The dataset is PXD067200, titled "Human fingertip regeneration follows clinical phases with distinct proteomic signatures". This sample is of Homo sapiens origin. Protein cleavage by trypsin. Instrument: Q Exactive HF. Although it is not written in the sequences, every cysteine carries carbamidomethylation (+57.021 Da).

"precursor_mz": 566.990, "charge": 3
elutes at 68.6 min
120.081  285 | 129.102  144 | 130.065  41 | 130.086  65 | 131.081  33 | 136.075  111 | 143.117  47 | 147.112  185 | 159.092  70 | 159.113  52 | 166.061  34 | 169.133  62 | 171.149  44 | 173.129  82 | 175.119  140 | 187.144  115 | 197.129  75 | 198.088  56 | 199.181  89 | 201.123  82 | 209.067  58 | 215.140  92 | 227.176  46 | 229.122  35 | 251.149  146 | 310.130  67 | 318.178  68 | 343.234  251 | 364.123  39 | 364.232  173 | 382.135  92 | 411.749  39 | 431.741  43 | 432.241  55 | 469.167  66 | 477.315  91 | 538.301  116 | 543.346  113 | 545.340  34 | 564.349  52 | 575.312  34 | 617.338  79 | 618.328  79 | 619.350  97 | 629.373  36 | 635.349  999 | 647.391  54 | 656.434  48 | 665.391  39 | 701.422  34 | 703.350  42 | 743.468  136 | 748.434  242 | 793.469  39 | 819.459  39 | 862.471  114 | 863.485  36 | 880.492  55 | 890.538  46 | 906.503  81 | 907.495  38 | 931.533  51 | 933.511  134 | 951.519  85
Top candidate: IHLISTQSAIP[Oxidation]YALR, tentative, 50%; alternatively none of these, tentative, 50%
What each peak is: 136.075 is Imm-Y | 173.129 is int(IS-CO) | 175.119 is y_1 | 199.181 is int(LI-CO) | 201.123 is int(IS) | 227.176 is int(LI) | 251.149 is b_2 | 318.178 is y_5²⁺ | 364.232 is b_3 | 431.741 is b_8-H2O²⁺ | 432.241 is b_8-NH3²⁺ | 477.315 is b_4 | 564.349 is b_5 | 618.328 is y_5-NH3 | 635.349 is y_5 | 647.391 is b_6-H2O | 665.391 is b_6 | 748.434 is y_6 | 793.469 is b_7 | 819.459 is y_7 | 862.471 is b_8-H2O | 880.492 is b_8 | 906.503 is y_8 | 933.511 is b_9-H2O | 951.519 is b_9